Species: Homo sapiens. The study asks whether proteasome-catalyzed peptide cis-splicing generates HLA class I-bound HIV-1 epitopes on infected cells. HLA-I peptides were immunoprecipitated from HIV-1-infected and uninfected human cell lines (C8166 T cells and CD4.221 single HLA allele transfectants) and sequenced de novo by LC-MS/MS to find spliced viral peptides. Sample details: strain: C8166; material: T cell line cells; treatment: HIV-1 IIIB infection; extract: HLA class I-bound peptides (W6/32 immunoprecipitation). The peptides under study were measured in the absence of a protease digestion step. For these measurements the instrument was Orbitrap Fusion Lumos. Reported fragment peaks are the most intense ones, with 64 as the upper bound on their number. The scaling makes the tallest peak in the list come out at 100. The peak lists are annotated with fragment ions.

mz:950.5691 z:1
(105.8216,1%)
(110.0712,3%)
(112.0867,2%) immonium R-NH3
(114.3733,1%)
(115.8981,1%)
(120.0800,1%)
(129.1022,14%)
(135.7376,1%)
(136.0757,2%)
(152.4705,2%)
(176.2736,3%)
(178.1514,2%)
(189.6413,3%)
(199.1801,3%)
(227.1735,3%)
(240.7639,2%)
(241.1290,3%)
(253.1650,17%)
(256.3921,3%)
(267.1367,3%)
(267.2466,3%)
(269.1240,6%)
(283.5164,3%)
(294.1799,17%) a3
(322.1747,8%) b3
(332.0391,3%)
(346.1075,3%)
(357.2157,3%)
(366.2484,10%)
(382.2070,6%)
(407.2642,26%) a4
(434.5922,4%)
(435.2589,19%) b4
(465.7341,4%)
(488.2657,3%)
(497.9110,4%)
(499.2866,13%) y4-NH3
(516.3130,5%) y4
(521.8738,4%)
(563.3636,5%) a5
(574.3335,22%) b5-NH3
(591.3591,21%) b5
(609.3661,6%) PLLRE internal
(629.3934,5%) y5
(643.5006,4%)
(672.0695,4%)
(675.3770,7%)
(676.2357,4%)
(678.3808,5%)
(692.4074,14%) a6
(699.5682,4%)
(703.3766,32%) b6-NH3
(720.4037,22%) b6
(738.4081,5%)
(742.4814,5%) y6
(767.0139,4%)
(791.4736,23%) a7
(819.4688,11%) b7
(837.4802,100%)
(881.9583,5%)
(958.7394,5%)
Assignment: [Gln->pyro-Glu]-QPLLREVL
Confidence in the match: 99%
Alternatives: -
PTMs: cyclisation to pyroglutamate on the N-terminus | Theoretical neutral mass: 949.5597 Da | Precursor mass error: +2.3 ppm | Share of listed intensity explained: 49% | Observed mass: 949.562 Da